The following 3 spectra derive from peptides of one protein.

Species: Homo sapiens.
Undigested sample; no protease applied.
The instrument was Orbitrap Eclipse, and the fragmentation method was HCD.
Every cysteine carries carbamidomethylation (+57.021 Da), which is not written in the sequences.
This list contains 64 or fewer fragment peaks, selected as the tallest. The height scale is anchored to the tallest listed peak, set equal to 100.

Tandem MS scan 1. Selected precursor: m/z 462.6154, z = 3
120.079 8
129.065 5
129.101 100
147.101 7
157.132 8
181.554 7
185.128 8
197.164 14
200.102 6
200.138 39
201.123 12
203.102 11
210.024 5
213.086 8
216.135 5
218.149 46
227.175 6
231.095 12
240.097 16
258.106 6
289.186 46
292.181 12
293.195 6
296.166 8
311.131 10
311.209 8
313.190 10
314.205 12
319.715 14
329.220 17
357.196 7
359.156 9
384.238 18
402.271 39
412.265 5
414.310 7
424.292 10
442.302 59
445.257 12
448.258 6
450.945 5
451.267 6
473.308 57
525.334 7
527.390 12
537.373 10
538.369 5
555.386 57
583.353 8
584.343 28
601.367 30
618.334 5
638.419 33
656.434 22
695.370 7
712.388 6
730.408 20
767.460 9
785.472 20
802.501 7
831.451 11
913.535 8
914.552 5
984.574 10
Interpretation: KSILLTEQALAKA
Reliability: 99%
Peaks accounted for: 157.13 (int AL-CO); 185.13 (int AL); 200.10 (int QA); 200.14 (y2-H2O); 201.12 (y2-NH3); 203.10 (int TE-CO); 213.09 (int TE-H2O); 216.14 (b2); 218.15 (y2); 227.18 (int IL); 231.10 (int TE); 240.10 (int EQ-H2O); 258.11 (int EQ); 289.19 (y3); 311.21 (b3-H2O); 314.21 (int SIL); 319.72 (b6-H2O²⁺); 329.22 (b3); 357.20 (y7-NH3²⁺); 359.16 (int TEQ); 384.24 (b7-H2O²⁺); 402.27 (y4); 414.31 (a4); 424.29 (b4-H2O); 442.30 (b4); 473.31 (y5); 527.39 (a5); 537.37 (b5-H2O); 555.39 (b5); 584.34 (y6-NH3); 601.37 (y6); 638.42 (b6-H2O); 656.43 (b6); 730.41 (y7); 767.46 (b7-H2O); 785.47 (b7); 831.45 (y8); 913.54 (b8); 984.57 (b9)

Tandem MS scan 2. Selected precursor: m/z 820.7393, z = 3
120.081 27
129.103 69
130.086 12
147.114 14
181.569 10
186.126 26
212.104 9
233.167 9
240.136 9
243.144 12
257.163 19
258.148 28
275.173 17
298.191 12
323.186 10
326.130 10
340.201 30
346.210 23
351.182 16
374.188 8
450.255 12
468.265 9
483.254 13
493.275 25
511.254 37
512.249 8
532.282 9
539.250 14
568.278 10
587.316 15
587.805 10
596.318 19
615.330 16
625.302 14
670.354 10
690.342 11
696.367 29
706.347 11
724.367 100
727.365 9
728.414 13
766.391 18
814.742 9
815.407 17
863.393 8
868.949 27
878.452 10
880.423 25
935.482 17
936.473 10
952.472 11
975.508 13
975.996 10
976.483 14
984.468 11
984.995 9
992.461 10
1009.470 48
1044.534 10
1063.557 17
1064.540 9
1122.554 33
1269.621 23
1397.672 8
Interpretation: GKGMHGGVPGGKQFIENGSEFAQK
Reliability: 99%
Peaks accounted for: 120.08 (imm F); 129.10 (y1-H2O); 130.09 (y1-NH3); 147.11 (y1); 186.13 (b2); 212.10 (int PGG); 243.14 (b3); 257.16 (y2-H2O); 258.15 (y2-NH3); 275.17 (y2); 326.13 (int GMH); 340.20 (int PGGK); 346.21 (y3); 351.18 (int HGGV); 374.19 (b4); 483.25 (a5); 493.28 (y4); 511.25 (b5); 532.28 (b12²⁺); 568.28 (b6); 587.32 (b13-H2O²⁺); 587.81 (b13-NH3²⁺); 596.32 (b13²⁺); 615.33 (int PGGKQF); 625.30 (b7); 690.34 (y12-H2O²⁺); 696.37 (a8); 706.35 (b8-H2O); 724.37 (b8); 766.39 (y7); 814.74 (parent-H2O³⁺); 863.39 (y8-NH3); 868.95 (y16²⁺); 878.45 (b10); 880.42 (y8); 975.51 (y19²⁺); 984.47 (b20²⁺); 1009.47 (y9); 1063.56 (b12); 1122.55 (y10); 1269.62 (y11); 1397.67 (y12)

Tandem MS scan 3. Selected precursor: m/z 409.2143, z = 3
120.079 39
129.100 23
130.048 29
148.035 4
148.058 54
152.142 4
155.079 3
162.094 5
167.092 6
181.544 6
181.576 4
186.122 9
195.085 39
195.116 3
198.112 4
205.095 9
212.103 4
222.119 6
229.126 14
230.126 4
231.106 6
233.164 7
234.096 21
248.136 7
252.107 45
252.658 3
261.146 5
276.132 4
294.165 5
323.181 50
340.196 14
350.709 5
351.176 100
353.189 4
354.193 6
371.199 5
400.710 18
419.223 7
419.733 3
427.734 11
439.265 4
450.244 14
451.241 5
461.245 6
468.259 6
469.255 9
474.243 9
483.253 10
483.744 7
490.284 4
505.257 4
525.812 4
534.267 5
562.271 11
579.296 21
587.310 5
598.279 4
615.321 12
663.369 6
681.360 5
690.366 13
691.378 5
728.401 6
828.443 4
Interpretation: HGGVPGGKQFIE
Reliability: 99%
Peaks accounted for: 120.08 (imm F); 130.05 (y1-H2O); 148.06 (y1); 155.08 (int PG); 167.09 (a2); 186.12 (int GK); 195.09 (b2); 212.10 (int PGG); 234.10 (b3-H2O); 252.11 (b3); 261.15 (y2); 276.13 (int QF); 323.18 (a4); 340.20 (int PGGK); 351.18 (b4); 371.20 (int GGKQ); 400.71 (b9-H2O²⁺); 474.24 (b10-H2O²⁺); 483.25 (b10²⁺); 505.26 (b6); 562.27 (b7); 615.32 (int PGGKQF); 690.37 (b8)

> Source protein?
Extracellular glycoprotein lacritin (LACRT, Q9GZZ8).

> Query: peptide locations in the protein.
KSILLTEQALAKA (90-102), GKGMHGGVPGGKQFIENGSEFAQK (103-126), HGGVPGGKQFIE (107-118).

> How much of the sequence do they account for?
Sequence coverage: 37/138 residues, 27%.